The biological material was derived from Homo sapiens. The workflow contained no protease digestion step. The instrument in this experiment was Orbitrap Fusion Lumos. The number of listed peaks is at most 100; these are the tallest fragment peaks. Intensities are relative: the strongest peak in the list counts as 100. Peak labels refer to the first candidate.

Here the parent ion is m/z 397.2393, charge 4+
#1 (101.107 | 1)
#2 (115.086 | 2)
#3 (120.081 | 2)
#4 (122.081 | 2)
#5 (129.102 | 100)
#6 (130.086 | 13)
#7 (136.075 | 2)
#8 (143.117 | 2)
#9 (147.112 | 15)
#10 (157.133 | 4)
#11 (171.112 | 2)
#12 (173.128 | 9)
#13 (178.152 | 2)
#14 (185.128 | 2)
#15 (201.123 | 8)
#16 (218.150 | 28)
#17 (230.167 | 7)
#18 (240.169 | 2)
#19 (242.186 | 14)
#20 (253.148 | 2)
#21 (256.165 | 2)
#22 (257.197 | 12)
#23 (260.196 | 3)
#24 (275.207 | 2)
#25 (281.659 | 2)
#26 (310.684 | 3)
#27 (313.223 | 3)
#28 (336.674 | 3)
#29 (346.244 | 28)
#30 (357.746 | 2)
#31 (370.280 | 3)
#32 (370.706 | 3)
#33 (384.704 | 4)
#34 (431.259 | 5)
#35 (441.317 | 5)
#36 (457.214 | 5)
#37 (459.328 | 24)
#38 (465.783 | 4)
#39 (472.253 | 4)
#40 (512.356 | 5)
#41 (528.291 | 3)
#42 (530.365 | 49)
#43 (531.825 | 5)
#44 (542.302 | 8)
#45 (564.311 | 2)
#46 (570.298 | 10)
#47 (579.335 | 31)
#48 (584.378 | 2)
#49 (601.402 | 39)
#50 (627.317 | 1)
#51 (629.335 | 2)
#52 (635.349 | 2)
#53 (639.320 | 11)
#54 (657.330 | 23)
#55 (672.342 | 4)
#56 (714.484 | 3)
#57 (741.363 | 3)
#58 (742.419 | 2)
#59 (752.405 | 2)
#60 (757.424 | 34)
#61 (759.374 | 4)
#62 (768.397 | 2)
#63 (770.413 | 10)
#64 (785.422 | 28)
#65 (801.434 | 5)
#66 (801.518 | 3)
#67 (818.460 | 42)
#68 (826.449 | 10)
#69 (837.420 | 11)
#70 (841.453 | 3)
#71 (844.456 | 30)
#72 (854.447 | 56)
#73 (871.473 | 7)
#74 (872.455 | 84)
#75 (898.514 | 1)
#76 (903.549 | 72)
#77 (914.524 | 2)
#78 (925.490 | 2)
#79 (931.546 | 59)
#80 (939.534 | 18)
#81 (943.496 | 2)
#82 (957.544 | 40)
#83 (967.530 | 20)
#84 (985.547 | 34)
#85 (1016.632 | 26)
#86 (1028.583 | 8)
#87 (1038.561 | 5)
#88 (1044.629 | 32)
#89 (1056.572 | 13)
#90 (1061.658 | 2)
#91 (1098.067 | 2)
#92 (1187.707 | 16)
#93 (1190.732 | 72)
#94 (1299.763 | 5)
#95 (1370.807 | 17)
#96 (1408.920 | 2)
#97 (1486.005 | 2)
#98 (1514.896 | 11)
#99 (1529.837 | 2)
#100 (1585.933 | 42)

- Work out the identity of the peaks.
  [(218.150, "y2 +KA"), (346.244, "y3 +K"), (459.328, "y4 +L"), (230.167, "y4²⁺"), (530.365, "y5 +A"), (601.402, "y6 +A"), (714.484, "y7 +L"), (357.746, "y7²⁺"), (801.518, "y8 +S"), (1370.807, "y13"), (672.342, "b6"), (336.674, "b6²⁺"), (785.422, "b7 +L"), (872.455, "b8 +S"), (985.547, "b9 +L"), (1056.572, "b10 +A"), (564.311, "b11²⁺ +A"), (201.123, "y2-NH3"), (441.317, "y4-H2O"), (584.378, "y6-NH3"), (768.397, "b7-NH3"), (384.704, "b7-NH3²⁺"), (854.447, "b8-H2O"), (967.530, "b9-H2O"), (1038.561, "b10-H2O"), (844.456, "a8"), (957.544, "a9"), (1028.583, "a10"), (1585.933, "precursor"), (256.165, "internal LAA"), (313.223, "internal ALK"), (370.280, "internal LKK"), (457.214, "internal ERNG"), (528.291, "internal KERN"), (101.107, "imm K")]

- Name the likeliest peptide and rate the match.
  SKERNGLSLAALKKA (high, 98%)

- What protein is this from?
  Histone H1.5 (H1-5, P16401), residues 54 to 68.

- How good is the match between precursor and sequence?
  Calculated m/z: 397.2401; error: -1.9 ppm.

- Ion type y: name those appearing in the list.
  y2, y3, y4, y5, y6, y7, y8 and y13.